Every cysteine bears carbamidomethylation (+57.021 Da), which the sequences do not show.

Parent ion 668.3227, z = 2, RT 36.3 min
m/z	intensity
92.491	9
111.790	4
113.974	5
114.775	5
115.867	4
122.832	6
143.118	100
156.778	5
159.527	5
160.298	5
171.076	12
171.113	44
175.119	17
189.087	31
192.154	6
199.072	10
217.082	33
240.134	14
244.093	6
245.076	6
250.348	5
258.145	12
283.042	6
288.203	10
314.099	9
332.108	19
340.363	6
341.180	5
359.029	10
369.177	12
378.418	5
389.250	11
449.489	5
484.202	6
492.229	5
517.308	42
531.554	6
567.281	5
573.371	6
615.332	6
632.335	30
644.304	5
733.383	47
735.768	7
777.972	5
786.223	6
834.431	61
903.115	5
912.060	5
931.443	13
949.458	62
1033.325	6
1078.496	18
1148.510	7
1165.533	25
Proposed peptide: GLSEDTTDQTLR (99%)
Molecular formula: C53H90N16O24 | Monoisotopic mass: 1334.6314 Da | Precursor mass error: -0.4 ppm | Matched intensity: 79% | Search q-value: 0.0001 | Species: Sparus aurata | Order not fixed by the main ion series: G1-L2
Peak annotations:
| m/z | ion |
|---|---|
| 175.12 | y1 |
| 288.20 | y2 |
| 389.25 | y3 |
| 517.31 | y4 |
| 632.34 | y5 |
| 733.38 | y6 |
| 834.43 | y7 |
| 949.46 | y8 |
| 1078.50 | y9 |
| 1165.53 | y10 |
| 171.11 | b2 |
| 258.15 | b3 |
| 931.44 | y8-H2O |
| 1148.51 | y10-NH3 |
| 240.13 | b3-H2O |
| 369.18 | b4-H2O |
| 484.20 | b5-H2O |
| 143.12 | a2 |
| 189.09 | int(SE-CO) |
| 199.07 | int(SE-H2O) |
| 217.08 | int(SE) |
| 244.09 | int(DQ) |
| 245.08 | int(ED) |
| 314.10 | int(SED-H2O) |
| 332.11 | int(SED) |

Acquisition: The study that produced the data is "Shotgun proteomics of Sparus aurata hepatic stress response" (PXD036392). The sample was obtained from Sparus aurata. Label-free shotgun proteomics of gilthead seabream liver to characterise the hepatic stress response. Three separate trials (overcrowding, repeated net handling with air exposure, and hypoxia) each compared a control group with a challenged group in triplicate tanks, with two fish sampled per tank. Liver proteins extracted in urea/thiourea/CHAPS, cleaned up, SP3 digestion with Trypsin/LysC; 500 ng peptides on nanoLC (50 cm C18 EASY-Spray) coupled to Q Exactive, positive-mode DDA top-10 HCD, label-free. Recorded for this sample: material: liver; trial: overcrowding; time: 54 days. Digestion enzyme: trypsin. The experiment used Q Exactive as its mass spectrometer.